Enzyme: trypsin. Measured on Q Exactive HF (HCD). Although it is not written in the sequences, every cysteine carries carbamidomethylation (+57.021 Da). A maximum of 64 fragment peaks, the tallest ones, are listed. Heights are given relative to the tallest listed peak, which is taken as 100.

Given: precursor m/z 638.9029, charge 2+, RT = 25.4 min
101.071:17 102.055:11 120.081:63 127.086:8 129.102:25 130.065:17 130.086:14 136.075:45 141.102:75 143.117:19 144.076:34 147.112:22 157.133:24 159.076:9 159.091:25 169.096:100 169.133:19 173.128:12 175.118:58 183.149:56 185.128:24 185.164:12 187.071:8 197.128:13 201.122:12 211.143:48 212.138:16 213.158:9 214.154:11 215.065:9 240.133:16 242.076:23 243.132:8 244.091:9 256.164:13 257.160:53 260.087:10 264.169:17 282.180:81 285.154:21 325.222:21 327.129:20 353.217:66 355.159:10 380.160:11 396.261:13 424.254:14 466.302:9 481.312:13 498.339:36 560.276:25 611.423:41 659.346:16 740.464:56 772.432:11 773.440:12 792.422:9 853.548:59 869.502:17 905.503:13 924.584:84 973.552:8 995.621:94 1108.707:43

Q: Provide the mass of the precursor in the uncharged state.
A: 1275.791 Da, the result of (m/z minus 1.00728) times 2.

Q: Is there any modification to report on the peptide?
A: None.

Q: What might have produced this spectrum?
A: APLAALELPLLR - 99%

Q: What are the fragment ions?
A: 175.118 is y1 | 498.339 is y4 | 611.423 is y5 | 740.464 is y6 | 853.548 is y7 | 924.584 is y8 | 995.621 is y9 | 1108.707 is y10 | 169.096 is b2 | 282.180 is b3 | 353.217 is b4 | 424.254 is b5 | 481.312 is y4-NH3 | 264.169 is b3-H2O | 141.102 is a2 | 325.222 is a4 | 396.261 is a5 | 157.133 is int. LA-CO | 183.149 is int. PL-CO | 185.128 is int. LA | 211.143 is int. PL | 243.132 is int. LE | 256.164 is int. LAA | 466.302 is int. PLAAL | 102.055 is E immonium

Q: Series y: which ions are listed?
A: y1, y4, y5, y6, y7, y8, y9 and y10.

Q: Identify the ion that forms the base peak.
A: The ion observed at m/z 169.096 is b2. It represents the first 2 residues (AP), charge 1+.

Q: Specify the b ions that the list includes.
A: b2, b3, b4 and b5.